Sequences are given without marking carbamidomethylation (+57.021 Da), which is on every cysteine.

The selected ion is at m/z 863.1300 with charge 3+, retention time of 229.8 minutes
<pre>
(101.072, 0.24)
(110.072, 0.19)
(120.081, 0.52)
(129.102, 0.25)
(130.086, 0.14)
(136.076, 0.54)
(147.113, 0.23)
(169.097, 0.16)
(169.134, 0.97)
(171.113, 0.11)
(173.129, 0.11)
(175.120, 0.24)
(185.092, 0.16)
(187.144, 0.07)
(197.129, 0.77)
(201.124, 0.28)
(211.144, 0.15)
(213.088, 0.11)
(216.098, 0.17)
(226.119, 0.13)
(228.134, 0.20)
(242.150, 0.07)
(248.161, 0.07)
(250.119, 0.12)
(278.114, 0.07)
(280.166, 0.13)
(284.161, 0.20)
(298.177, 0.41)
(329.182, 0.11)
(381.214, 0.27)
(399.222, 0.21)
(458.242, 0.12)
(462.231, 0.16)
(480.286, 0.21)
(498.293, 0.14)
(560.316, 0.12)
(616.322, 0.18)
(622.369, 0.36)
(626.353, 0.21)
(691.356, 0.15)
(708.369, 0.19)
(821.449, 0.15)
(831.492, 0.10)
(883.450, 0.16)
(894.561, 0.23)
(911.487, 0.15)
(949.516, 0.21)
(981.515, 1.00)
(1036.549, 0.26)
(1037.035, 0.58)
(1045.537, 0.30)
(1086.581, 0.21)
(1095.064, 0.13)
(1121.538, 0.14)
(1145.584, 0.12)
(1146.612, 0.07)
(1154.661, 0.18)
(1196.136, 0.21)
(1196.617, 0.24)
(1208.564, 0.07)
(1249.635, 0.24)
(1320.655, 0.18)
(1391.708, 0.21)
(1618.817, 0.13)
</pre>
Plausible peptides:
1. PVTTVQPVFNLAAYHQLFVGTER: confident
Modifications: none
Molecular formula: C120H183N31O33
Calculated mass: 2586.3595 Da
Precursor mass error: +3.4 ppm
Bonds covered: 16 of 22
From protein: Actin-related protein 5 (ACTR5, Q9H9F9)
Protein positions: 426-448
Measured neutral mass: 2586.368 Da
Residues the ladder does not order: P1-V2, P7-V8, N10-L11, F18-V19, G20-E22
Assignments:
<pre>
(101.072, 0.24) [Q immonium]
(110.072, 0.19) [H immonium]
(120.081, 0.52) [F immonium]
(129.102, 0.25) [unassigned]
(130.086, 0.14) [unassigned]
(136.076, 0.54) [Y immonium]
(147.113, 0.23) [unassigned]
(169.097, 0.16) [unassigned]
(169.134, 0.97) [a2]
(171.113, 0.11) [unassigned]
(173.129, 0.11) [internal VT-CO]
(175.120, 0.24) [y1]
(185.092, 0.16) [unassigned]
(187.144, 0.07) [unassigned]
(197.129, 0.77) [b2]
(201.124, 0.28) [internal VT]
(211.144, 0.15) [unassigned]
(213.088, 0.11) [unassigned]
(216.098, 0.17) [unassigned]
(226.119, 0.13) [internal QP]
(228.134, 0.20) [internal VQ]
(242.150, 0.07) [internal QL]
(248.161, 0.07) [unassigned]
(250.119, 0.12) [unassigned]
(278.114, 0.07) [unassigned]
(280.166, 0.13) [b3-H2O]
(284.161, 0.20) [unassigned]
(298.177, 0.41) [b3]
(329.182, 0.11) [internal TVQ]
(381.214, 0.27) [b4-H2O]
(399.222, 0.21) [b4]
(458.242, 0.12) [internal PVFN]
(462.231, 0.16) [y4]
(480.286, 0.21) [b5-H2O]
(498.293, 0.14) [b5]
(560.316, 0.12) [unassigned]
(616.322, 0.18) [y10-H2O 2+]
(622.369, 0.36) [unassigned]
(626.353, 0.21) [b6]
(691.356, 0.15) [unassigned]
(708.369, 0.19) [y6]
(821.449, 0.15) [y7]
(831.492, 0.10) [unassigned]
(883.450, 0.16) [y15 2+]
(894.561, 0.23) [unassigned]
(911.487, 0.15) [unassigned]
(949.516, 0.21) [y8]
(981.515, 1.00) [y17 2+]
(1036.549, 0.26) [y18-H2O 2+]
(1037.035, 0.58) [y18-NH3 2+]
(1045.537, 0.30) [y18 2+]
(1086.581, 0.21) [y9]
(1095.064, 0.13) [y19 2+]
(1121.538, 0.14) [unassigned]
(1145.584, 0.12) [y20 2+]
(1146.612, 0.07) [unassigned]
(1154.661, 0.18) [unassigned]
(1196.136, 0.21) [y21 2+]
(1196.617, 0.24) [unassigned]
(1208.564, 0.07) [unassigned]
(1249.635, 0.24) [y10]
(1320.655, 0.18) [y11]
(1391.708, 0.21) [y12]
(1618.817, 0.13) [y14]
</pre>

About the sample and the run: Species of origin: Homo sapiens. Sample details: material: cell line; strain: TOV112D. Digestion of the proteins employed trypsin. For these spectra the fragmentation method was HCD.